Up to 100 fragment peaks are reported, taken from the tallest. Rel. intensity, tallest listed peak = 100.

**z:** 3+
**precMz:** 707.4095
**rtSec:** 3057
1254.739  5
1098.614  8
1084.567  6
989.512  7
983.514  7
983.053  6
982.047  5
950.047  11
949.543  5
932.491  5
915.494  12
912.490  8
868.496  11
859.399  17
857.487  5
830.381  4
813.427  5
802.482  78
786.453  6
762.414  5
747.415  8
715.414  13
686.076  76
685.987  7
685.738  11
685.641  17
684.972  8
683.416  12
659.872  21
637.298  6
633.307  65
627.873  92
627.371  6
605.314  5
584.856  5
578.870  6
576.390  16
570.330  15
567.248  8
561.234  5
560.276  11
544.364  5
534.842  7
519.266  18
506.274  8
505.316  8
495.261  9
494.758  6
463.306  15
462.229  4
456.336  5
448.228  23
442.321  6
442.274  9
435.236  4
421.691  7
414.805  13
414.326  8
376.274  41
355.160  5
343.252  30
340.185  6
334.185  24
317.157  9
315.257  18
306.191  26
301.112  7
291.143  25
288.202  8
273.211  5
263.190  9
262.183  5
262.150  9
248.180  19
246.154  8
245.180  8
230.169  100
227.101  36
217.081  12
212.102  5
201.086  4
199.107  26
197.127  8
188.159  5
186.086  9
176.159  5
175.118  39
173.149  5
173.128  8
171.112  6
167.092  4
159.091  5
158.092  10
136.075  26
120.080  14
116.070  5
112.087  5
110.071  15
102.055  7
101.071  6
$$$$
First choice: [TMT6plex]-IVGK[TMT6plex]M[Oxidation]EADPELSK[TMT6plex]
Confidence: very high, 98%
PTMs: a TMT 6/10/11-plex tag on the N-terminus, a TMT 6/10/11-plex tag on K4, oxidation on M5 and a TMT 6/10/11-plex tag on K13; Calculated monoisotopic mass: 2119.2167 Da; Error: -4.7 ppm; Intensity explained: 30%; Backbone bonds with an ion: 6 of 12; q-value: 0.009; Protein: U5 small nuclear ribonucleoprotein 200 kDa helicase (Snrnp200, Q6P4T2); Taxon: Mus musculus; Observed mass: 2119.207 Da
Fragment annotation: 102.055 is imm(E), 230.169 is cleaved tag, 315.257 is a1, 343.252 is b1, 376.274 is y1, 414.326 is a2, 442.321 is b2, 463.306 is y2, 576.390 is y3, 659.872 is b8 2+, 686.076 is p-CH4SO 3+, 802.482 is y5, 1254.739 is b8-CH4SO

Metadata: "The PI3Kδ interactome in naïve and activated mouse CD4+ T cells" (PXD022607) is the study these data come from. The sample was obtained from Mus musculus. Sample conditions: material: CD4+ T cell blasts; extract: streptavidin affinity purification; mixed: p110δ-AviTag vs control pull-down, unstimulated vs TCR-stimulated. Proteins were proteolysed with trypsin. Mass spectrometer: Q Exactive Plus. Fragmentation method: HCD.